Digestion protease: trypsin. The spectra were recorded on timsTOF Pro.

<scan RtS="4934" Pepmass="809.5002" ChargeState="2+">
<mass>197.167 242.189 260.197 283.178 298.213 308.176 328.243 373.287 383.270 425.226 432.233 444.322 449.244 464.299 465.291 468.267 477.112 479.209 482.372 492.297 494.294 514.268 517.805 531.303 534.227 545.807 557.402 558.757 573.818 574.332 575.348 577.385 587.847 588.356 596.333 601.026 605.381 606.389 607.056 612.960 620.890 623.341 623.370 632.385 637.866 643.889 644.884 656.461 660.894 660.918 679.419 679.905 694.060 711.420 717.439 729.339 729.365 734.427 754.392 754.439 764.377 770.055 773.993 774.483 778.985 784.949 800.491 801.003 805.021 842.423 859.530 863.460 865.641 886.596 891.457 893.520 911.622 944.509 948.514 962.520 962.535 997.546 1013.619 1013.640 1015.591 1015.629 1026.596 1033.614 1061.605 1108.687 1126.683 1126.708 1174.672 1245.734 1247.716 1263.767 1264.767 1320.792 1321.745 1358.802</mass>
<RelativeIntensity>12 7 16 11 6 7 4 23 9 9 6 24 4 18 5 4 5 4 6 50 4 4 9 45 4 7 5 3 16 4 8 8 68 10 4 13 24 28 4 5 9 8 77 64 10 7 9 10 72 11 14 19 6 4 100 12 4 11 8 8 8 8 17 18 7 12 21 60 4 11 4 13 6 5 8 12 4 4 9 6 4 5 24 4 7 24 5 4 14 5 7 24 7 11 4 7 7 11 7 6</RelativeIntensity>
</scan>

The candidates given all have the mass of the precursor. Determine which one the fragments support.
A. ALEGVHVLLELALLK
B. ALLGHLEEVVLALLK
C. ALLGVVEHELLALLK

Answer: B

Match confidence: secure, 99%
Assignments:
* 242.189 = y2-H2O
* 260.197 = y2
* 298.213 = b3
* 373.287 = y3
* 432.233 = b8²⁺
* 444.322 = y4
* 464.299 = a5
* 492.297 = b5
* 531.303 = b10²⁺
* 557.402 = y5
* 577.385 = a6
* 587.847 = b11²⁺
* 605.381 = b6
* 623.370 = b12²⁺
* 632.385 = y11²⁺
* 656.461 = y6
* 660.894 = y12²⁺
* 679.905 = b13²⁺
* 717.439 = y13²⁺
* 734.427 = b7
* 773.993 = y14²⁺
* 800.491 = prec-H2O²⁺
* 801.003 = prec-NH3²⁺
* 863.460 = b8
* 944.509 = b9-H2O
* 962.535 = b9
* 1013.619 = y9
* 1061.605 = b10
* 1108.687 = y10-H2O
* 1126.708 = y10
* 1174.672 = b11
* 1245.734 = b12
* 1263.767 = y11
* 1264.767 = y11 isotope
* 1320.792 = y12
* 1358.802 = b13